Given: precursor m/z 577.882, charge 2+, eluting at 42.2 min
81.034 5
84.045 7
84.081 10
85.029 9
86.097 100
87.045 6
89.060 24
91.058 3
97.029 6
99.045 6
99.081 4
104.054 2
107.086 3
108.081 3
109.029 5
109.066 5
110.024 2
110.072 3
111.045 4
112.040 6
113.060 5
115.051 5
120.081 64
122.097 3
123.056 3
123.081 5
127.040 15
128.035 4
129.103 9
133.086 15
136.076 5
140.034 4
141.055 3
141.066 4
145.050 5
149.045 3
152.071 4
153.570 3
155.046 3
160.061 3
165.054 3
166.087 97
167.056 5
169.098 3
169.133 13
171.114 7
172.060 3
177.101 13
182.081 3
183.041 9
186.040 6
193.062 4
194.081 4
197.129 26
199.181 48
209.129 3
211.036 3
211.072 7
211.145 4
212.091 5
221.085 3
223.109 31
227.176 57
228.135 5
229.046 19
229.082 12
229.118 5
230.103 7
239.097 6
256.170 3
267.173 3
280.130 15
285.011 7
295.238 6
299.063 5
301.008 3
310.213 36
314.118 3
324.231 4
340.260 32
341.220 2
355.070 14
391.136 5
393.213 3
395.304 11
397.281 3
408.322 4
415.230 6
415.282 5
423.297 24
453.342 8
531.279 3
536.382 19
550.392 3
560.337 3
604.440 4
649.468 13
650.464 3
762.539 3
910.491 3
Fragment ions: 166.087 = y1, 223.109 = y2, 280.130 = y3, 393.213 = y4, 227.176 = b2, 340.260 = b3, 453.342 = b4, 550.392 = b5, 649.468 = b6, 199.181 = a2, 115.051 = GG internal, 169.133 = PV-CO internal, 171.114 = IG internal, 197.129 = PV internal, 211.145 = LP internal, 228.135 = IGG internal, 310.213 = LPV internal, 324.231 = LLP internal, 341.220 = LIGG internal, 423.297 = LLPV internal, 86.097 = immonium L/I, 120.081 = immonium F
Sequence: LILLPVLIGGF (prob. 99%)
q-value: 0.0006 | From protein: Putative monohem cytochrome c (NITMOv2_3641, A0A0K2GGE8) | Residues whose order the peaks leave open: none

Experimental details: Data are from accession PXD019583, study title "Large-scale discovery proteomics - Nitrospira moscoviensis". Species of origin: Nitrospira moscoviensis. Conditions of this sample: strain: M-1; genome: NZ_CP011801.1; material: cells; medium: NOB mineral salts medium with nitrite; setting: membrane bioreactor, steady state; extract: membrane protein fraction (DDM solubilised). The digest was prepared with chymotrypsin. The experiment used Q Exactive as its mass spectrometer.